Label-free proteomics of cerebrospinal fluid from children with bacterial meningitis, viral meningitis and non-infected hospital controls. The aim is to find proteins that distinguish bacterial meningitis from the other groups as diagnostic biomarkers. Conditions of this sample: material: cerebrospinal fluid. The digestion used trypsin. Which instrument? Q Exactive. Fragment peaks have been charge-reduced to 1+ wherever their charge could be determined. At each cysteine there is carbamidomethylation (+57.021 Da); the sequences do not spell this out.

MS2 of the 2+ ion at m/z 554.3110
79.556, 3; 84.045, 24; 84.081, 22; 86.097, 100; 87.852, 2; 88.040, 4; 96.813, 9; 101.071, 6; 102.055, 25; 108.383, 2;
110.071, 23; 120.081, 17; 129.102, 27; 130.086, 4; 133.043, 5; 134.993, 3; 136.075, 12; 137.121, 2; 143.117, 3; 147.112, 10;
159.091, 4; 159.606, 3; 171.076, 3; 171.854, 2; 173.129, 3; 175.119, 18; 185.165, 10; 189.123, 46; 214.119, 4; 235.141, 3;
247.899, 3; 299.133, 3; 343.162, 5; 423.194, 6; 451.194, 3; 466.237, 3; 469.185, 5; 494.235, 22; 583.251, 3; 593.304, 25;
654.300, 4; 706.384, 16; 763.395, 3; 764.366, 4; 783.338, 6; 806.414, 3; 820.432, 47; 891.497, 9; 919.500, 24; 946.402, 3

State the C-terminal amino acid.
Alanine, symbol A.

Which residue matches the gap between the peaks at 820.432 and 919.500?
The residue mass of valine (V) is 99.068, which matches the gap of 99.068.

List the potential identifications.
  AVDHAVIGGVVA (99%)

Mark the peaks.
86.097 is Imm-L/I, 88.040 is Imm-D, 110.071 is Imm-H, 143.117 is a2, 189.123 is y2, 214.119 is internal-GGV, 423.194 is b4, 466.237 is a5, 494.235 is b5, 593.304 is b6, 706.384 is b7, 820.432 is b9, 891.497 is a10, 919.500 is b10

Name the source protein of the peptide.
Cell adhesion molecule 1 (CADM1, Q9BY67), residues 371 to 382.